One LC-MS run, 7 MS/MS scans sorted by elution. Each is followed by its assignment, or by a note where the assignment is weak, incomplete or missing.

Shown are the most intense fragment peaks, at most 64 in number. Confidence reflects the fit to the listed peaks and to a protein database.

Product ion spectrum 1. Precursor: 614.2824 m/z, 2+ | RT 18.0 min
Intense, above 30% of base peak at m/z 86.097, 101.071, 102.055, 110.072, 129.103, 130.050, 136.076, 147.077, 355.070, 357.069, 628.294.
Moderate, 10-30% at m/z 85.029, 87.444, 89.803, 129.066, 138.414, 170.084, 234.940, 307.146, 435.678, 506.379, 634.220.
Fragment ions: none made
Potential peptides: not identified

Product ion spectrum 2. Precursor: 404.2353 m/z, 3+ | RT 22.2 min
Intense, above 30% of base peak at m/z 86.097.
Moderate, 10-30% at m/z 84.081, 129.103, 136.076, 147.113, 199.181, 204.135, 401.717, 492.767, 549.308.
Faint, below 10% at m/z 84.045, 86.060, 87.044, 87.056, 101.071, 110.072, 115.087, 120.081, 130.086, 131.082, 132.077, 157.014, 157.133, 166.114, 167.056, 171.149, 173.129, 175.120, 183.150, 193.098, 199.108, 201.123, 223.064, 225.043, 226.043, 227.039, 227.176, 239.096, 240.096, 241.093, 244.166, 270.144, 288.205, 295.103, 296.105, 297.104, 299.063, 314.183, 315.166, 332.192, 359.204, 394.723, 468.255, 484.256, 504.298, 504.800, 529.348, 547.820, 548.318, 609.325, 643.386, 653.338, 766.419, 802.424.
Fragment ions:
y1: 147.113
y2: 204.135
y3: 332.192
y9(2+): 492.767
y10(2+): 549.308
b2: 227.176
y1-H2O: 129.103
y1-NH3: 130.086
y3-H2O: 314.183
y3-NH3: 315.166
y9-NH3(2+): 484.256
a2: 199.181
imm(Q-NH3): 84.045
imm(K-NH3): 84.081
imm(L/I): 86.097
imm(N): 87.056
imm(Q): 101.071
Potential peptides:
- LLLRGPNDQGK: good
Chemical formula: C52H91N17O16
Calculated mass: 1209.6830 Da
Share of listed intensity explained: 53%
Bond coverage: 5 of 10

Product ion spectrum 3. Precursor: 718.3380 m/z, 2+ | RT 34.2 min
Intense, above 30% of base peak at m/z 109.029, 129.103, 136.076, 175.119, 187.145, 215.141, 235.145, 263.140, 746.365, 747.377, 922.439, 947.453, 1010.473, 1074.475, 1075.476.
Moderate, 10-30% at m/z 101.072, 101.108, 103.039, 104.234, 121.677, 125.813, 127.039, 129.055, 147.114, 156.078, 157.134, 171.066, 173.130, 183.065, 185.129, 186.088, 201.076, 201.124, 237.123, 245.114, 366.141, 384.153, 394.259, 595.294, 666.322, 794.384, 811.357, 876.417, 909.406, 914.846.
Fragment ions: none made
Potential peptides: unidentified

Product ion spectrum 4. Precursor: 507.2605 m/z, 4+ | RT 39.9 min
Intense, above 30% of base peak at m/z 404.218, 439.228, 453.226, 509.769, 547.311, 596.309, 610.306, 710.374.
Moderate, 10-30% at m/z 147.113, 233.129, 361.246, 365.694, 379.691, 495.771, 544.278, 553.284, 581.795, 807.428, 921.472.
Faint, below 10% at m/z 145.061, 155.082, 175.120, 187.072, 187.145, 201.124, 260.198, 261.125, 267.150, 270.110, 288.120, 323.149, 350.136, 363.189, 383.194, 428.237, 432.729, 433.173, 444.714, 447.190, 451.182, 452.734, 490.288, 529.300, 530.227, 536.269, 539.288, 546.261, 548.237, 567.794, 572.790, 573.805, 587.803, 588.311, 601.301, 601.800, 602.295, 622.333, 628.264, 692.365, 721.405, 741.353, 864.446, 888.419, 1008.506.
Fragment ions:
y1: 147.113
y2: 260.198
y3: 361.246
y4: 490.288
y5: 547.311
y6: 710.374
y7: 807.428
y7(2+): 404.218
y8: 864.446
y8(2+): 432.729
y9: 921.472
y10: 1008.506
b3: 428.237
b5(2+): 323.149
b6(2+): 379.691
b7(2+): 453.226
b8(2+): 509.769
b9(2+): 553.284
b10(2+): 581.795
b11(2+): 610.306
y5-H2O: 529.300
y6-H2O: 692.365
b5-NH3: 628.264
b6-NH3: 741.353
b7-NH3: 888.419
b7-NH3(2+): 444.714
b9-H2O(2+): 544.278
b10-H2O(2+): 572.790
b11-H2O(2+): 601.301
internal SG: 145.061
internal GP: 155.082
internal GE: 187.072
internal LS: 201.124
internal PY-CO: 233.129
internal PY: 261.125
internal GET-H2O: 270.110
internal GET: 288.120
internal YGE: 350.136
internal PYGE: 447.190
internal YGET: 451.182
internal PYGET: 548.237
b11-H2O(2+) isotope: 601.800
Potential peptides:
- RRDC[+57.0215]GLFLSGGPYGETIK: firm
Chemical formula: C88H140N26O27S
Calculated mass: 2025.0102 Da
Share of listed intensity explained: 79%
Bond coverage: 14 of 17

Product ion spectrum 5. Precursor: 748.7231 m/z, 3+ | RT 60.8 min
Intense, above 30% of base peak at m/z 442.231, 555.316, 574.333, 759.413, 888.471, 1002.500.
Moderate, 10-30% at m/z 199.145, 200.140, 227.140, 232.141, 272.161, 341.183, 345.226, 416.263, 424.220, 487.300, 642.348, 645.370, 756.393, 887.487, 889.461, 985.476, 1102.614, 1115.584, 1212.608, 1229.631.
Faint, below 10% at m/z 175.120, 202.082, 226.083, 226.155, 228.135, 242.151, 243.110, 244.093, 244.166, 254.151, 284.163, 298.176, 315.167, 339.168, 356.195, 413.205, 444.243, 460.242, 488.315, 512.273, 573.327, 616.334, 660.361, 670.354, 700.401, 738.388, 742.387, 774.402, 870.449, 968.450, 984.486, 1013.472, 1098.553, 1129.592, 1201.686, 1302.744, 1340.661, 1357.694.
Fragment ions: none made
Potential peptides: none found

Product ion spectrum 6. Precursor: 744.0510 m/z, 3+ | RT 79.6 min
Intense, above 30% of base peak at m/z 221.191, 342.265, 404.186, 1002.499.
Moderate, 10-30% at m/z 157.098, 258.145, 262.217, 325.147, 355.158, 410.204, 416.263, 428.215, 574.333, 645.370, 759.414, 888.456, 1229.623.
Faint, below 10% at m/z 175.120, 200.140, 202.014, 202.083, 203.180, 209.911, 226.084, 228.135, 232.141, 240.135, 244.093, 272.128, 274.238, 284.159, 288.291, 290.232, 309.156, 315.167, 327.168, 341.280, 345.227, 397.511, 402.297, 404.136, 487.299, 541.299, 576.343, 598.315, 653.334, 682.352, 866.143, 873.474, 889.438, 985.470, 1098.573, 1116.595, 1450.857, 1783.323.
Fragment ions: none made
Potential peptides: no confident match

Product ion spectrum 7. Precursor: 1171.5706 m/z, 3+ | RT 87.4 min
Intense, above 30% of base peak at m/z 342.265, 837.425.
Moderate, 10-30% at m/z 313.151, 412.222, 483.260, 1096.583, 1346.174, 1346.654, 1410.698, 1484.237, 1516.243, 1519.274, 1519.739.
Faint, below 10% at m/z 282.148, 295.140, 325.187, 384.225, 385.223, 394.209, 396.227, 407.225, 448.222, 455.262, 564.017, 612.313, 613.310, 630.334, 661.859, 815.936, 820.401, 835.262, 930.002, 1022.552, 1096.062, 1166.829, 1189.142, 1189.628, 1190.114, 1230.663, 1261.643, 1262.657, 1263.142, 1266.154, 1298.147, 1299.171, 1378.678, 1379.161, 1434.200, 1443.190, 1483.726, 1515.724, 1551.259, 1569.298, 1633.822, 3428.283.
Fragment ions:
y8: 837.425
y12: 1261.643
y15(2+): 815.936
y18(2+): 1022.552
y19(2+): 1096.062
y22(2+): 1298.147
y25(2+): 1515.724
y26(2+): 1551.259
b3: 313.151
b4: 412.222
b5: 483.260
b6: 630.334
y8-NH3: 820.401
y22-CH4SO(2+): 1266.154
y25-CH4SO(2+): 1483.726
b3-H2O: 295.140
b4-H2O: 394.209
b6-H2O: 612.313
b6-NH3: 613.310
a4: 384.225
a5: 455.262
internal PQV: 325.187
internal PQVA: 396.227
y12 isotope: 1262.657
y25-CH4SO(2+) isotope: 1484.237
Potential peptides:
- SPQVAFQC[+57.0215]AM[+15.9949]WFWNLNVRPVLDQGFGATTR: good
Chemical formula: C159H234N44O43S2
Calculated mass: 3511.6918 Da
Share of listed intensity explained: 43%
Bond coverage: 10 of 29

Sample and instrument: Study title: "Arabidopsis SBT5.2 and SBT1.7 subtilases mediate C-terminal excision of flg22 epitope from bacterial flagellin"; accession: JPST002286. Experimental condition: organism: Arabidopsis thaliana; strain: Columbia; material: submerged culture medium; genotype: wild type; medium: B5 liquid medium with 1% sucrose; extract: Lys-C/trypsin digest. For digestion, trypsin was used. How were the spectra acquired? On Q Exactive, using HCD.